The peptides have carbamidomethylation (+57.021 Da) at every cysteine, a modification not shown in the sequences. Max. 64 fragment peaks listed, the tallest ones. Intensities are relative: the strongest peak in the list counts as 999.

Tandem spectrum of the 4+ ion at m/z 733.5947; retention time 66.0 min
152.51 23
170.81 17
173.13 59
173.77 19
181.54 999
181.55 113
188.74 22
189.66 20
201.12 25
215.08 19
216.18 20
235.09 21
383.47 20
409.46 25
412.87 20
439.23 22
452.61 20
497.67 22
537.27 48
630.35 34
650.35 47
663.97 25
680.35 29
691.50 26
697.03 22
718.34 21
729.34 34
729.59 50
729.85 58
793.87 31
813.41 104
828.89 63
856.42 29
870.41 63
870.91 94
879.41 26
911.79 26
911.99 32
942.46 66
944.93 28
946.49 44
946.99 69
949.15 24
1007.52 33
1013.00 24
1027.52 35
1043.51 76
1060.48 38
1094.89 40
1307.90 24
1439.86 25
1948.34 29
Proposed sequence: KCCPGSPDIDKLDVATMTEYLNFEK (90%)
Mass error: -0.1 ppm | Matched intensity: 27% | Backbone bonds with an ion: 7 of 24 | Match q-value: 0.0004 | Protein: Epithelial splicing regulatory protein 1 (ESRP1, Q6NXG1) | Location: 145-169 | Organism: Homo sapiens | Residues whose order the peaks leave open: K1-A15, N22-K25
Fragment annotation: 537.27 -> y4 | 650.35 -> y5 | 663.97 -> b18+++ | 729.34 -> precursor-NH3++++ | 729.59 -> precursor-NH3++++ M+1 | 729.85 -> precursor-NH3++++ M+2 | 813.41 -> y6 | 828.89 -> b15++ | 870.41 -> b16-H2O++ | 870.91 -> b16-NH3++ | 879.41 -> b16++ | 942.46 -> y7 | 944.93 -> b17++ | 1043.51 -> y8

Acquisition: Species sampled: Homo sapiens. Experimental condition: strain: HCT116; material: cells; genotype: RPN11 biotin-TEV tagged knock-in; treatment: in situ SDA UV crosslinking. Digest: trypsin. For these measurements the instrument was Orbitrap Eclipse.